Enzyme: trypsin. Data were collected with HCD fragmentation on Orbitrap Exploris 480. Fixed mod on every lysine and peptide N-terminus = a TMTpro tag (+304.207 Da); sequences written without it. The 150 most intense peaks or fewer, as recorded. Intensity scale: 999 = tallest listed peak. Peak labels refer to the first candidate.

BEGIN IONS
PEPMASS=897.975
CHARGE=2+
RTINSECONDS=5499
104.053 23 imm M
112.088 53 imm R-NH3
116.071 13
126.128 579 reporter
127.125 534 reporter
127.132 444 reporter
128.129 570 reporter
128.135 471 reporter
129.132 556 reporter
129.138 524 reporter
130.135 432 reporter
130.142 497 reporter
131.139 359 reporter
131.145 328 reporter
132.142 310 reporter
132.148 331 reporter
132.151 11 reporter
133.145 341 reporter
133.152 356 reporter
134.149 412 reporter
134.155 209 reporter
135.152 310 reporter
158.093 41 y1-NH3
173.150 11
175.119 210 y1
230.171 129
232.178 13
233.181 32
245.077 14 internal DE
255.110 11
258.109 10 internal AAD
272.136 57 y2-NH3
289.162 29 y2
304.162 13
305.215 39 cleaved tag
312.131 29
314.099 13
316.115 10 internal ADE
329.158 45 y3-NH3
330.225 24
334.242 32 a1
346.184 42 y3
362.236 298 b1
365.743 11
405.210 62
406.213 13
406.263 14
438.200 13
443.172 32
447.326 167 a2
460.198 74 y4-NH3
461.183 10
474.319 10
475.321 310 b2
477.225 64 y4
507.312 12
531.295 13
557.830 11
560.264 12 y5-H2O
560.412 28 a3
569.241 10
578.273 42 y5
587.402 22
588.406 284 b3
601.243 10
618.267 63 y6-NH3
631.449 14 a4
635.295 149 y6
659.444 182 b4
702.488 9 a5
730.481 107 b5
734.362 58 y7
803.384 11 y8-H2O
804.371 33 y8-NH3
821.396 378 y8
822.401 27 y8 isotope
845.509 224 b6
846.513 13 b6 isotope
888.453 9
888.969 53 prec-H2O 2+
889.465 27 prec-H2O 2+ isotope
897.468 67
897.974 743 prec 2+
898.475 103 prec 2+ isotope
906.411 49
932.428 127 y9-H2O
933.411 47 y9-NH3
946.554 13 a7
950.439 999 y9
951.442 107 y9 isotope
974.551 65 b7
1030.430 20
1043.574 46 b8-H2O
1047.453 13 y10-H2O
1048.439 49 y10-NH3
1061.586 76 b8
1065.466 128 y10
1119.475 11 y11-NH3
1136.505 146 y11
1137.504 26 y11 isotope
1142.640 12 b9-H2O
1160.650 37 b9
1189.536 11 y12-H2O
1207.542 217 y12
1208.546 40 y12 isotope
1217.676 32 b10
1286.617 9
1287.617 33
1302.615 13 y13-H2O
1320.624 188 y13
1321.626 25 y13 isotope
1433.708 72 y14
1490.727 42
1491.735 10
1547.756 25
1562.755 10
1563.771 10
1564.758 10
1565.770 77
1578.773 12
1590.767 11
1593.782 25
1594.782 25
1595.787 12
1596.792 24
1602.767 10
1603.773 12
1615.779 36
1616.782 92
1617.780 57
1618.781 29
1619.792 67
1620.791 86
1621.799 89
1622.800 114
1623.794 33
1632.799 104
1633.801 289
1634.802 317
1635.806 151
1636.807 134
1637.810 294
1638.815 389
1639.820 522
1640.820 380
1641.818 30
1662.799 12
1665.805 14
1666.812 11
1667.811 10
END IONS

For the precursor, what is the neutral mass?
It is 1793.935 Da, since (m/z − 1.00728) × 2 gives that value.

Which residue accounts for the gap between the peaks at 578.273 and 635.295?
The peaks are 57.022 apart, matching glycine (G) with residue mass 57.021.

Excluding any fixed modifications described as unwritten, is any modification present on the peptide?
No modification to report.

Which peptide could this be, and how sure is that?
{"GILAADESVGTMGNR": "99%"}